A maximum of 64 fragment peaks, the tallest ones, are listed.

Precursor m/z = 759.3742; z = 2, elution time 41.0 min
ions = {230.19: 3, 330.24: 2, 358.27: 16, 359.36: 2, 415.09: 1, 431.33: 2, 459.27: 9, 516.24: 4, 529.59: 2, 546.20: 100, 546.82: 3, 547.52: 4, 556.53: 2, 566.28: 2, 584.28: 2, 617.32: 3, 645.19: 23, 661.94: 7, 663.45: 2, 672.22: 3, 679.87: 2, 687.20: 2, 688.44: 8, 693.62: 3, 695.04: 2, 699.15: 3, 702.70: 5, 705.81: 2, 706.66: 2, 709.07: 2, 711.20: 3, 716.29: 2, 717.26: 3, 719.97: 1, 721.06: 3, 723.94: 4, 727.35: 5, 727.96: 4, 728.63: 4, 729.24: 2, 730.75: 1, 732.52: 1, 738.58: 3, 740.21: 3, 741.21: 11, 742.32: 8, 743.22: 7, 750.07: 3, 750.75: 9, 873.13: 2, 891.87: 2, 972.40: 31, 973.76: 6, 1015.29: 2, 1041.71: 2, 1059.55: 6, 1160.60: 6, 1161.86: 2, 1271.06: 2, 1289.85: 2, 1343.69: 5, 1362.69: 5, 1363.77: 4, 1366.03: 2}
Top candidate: (tmt)-QTGEDPDSANVR, probability 0.99
Modified residues: a TMT 6/10/11-plex tag on the N-terminus
Formula: C58[13C]4H101N18[15N]O25
Precursor mass error: +1.2 ppm
Explained intensity: 56%
Backbone bonds with an ion: 5 of 11
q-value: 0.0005
Residues the ladder does not order: T2-G3, D5-D7, S8-V11
Ion assignments:
b1: 358.27
b1 iso1: 359.36
y4 or b2: 459.27
b3: 516.24
y5: 546.20
a4: 617.32
b4: 645.19
y7-NH3: 741.21
b7: 972.40
y11: 1160.60
b11: 1343.69

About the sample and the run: Organism(s): Paratrimastix pyriformis. Protein digestion was performed with trypsin. The spectra come from Orbitrap Fusion, and fragmentation was by CID. Fragments were measured at unit resolution, so match them within 0.5 m/z.